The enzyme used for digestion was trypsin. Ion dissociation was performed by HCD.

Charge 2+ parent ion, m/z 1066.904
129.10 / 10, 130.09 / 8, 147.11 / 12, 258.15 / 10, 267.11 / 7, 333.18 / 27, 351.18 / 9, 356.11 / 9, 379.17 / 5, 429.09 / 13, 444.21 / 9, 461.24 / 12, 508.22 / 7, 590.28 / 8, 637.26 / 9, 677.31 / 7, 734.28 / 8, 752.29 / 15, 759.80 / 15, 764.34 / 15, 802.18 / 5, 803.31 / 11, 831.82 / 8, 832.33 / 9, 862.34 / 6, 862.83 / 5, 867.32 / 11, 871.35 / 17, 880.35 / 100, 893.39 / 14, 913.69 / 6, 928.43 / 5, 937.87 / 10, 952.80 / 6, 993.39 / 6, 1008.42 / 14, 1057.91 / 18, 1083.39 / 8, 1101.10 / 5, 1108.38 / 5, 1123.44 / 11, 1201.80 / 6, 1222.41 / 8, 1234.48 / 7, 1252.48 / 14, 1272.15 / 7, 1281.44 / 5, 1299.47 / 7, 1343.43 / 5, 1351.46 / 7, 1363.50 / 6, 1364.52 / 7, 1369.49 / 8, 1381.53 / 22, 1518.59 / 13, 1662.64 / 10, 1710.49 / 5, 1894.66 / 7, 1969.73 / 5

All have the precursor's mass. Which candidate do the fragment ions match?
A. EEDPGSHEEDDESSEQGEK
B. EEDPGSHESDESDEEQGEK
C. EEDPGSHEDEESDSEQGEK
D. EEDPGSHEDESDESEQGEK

A, i.e. EEDPGSHEEDDESSEQGEK. Tally of matched b and y ions: 20 for A, 16 for B, 16 for C and 16 for D.

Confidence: near certain
Peaks accounted for: 129.10 is y_1-H2O, 130.09 is y_1-NH3, 147.11 is y_1, 258.15 is y_2-H2O, 267.11 is int HE, 333.18 is y_3, 356.11 is b_3-H2O, 379.17 is int PGSH, 444.21 is y_4-NH3, 461.24 is y_4, 508.22 is int PGSHE, 590.28 is y_5, 637.26 is int PGSHEE, 677.31 is y_6, 734.28 is b_7-H2O, 752.29 is b_7, 759.80 is y_13 2+, 764.34 is y_7, 803.31 is y_14 2+, 831.82 is y_15 2+, 871.35 is y_16-H2O 2+, 880.35 is y_16 2+, 893.39 is y_8, 937.87 is y_17 2+, 993.39 is y_18-H2O 2+, 1008.42 is y_9, 1057.91 is parent-H2O 2+, 1123.44 is y_10, 1222.41 is b_11-H2O, 1234.48 is y_11-H2O, 1252.48 is y_11, 1351.46 is b_12-H2O, 1363.50 is y_12-H2O, 1364.52 is y_12-NH3, 1369.49 is b_12, 1381.53 is y_12, 1518.59 is y_13, 1662.64 is y_15